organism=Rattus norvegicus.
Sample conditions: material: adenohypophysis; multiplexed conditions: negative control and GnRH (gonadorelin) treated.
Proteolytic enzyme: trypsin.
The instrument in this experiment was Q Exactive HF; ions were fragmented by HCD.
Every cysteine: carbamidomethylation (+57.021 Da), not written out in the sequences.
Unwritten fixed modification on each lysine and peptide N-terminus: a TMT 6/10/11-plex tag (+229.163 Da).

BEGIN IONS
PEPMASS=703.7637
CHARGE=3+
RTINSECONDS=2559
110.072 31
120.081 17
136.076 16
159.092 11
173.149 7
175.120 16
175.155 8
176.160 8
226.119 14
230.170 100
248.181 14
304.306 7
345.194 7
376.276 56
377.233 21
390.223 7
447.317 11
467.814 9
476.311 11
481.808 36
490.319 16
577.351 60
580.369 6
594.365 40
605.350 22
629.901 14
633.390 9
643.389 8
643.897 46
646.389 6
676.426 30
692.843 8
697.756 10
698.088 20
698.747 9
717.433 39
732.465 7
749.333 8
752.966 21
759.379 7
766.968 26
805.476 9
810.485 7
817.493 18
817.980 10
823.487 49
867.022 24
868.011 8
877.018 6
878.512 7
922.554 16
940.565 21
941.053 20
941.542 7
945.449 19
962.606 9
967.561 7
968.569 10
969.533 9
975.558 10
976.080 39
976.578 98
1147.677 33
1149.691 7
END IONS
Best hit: FVEKPQVFVSNK
Est. probability: 99%
Other possibilities: none in contention
Share of listed intensity explained: 58%
Bonds covered: 10 of 11
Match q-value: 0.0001
Protein match: Mannose-1-phosphate guanylyltransferase catalytic subunit beta (Gmppb, A6I329)
Organism: Rattus norvegicus
Measured neutral mass: 2108.269 Da
Residues whose order the peaks leave open: P5-Q6
Assignments:
376.276  y1+
490.319  y2+
577.351  y3+
676.426  y4+
823.487  y5+
922.554  y6+
1147.677  y8+
752.966  y9++
817.493  y10++
867.022  y11++
476.311  b2+
605.350  b3+
962.606  b4+
481.808  b4++
594.365  b6++
643.897  b7++
717.433  b8++
766.968  b9++
810.485  b10++
805.476  y5-H2O+
697.756  prec-H2O+++
698.088  prec-NH3+++
226.119  internal PQ
120.081  Imm-F
230.170  intact tag